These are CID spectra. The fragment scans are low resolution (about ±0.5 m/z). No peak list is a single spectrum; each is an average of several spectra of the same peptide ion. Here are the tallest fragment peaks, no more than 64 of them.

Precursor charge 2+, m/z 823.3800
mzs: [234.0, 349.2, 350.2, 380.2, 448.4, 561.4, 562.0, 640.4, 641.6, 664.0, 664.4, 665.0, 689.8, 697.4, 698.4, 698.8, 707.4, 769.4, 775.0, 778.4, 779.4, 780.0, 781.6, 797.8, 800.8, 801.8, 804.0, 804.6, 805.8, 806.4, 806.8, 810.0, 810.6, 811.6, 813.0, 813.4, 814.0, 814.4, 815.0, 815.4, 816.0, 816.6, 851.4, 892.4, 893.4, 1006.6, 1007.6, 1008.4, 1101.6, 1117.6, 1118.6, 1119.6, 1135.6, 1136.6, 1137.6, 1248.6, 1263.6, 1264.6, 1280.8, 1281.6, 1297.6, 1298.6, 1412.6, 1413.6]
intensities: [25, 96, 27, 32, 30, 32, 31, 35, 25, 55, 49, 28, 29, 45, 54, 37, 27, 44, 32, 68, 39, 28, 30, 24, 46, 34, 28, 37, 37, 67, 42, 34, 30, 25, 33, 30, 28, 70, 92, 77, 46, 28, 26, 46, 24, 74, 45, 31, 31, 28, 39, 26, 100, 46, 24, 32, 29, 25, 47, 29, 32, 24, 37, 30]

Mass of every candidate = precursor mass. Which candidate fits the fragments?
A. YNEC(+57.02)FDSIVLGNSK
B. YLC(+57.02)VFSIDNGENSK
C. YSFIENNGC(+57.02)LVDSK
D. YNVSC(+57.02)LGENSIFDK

C
Matched fragment ions of the b and y series: 3 for A, 3 for B, 13 for C and 0 for D.

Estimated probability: 99%
Explained peaks: y3 +DSK 349.2 | y4 +V 448.4 | y5 +L 561.4 | y7 +GC(+57.02) 778.4 | y8 +N 892.4 | y9 +N 1006.6 | y10 +E 1135.6 | y11 +I 1248.6 | y12++ +F 698.4 | b5 640.4 | b11 1297.6 | b12 +D 1412.6 | y10-H2O 1117.6 | b3-H2O 380.2 | b7-NH3 851.4 | y2 or b2-NH3 234.0 | prec-H2O++ 814.4 | y3 M+1 350.2 | y7 M+1 779.4 | y8 M+1 893.4 | y9 M+1 1007.6 | y10 M+1 1136.6 | b11 M+1 1298.6 | b12 M+1 1413.6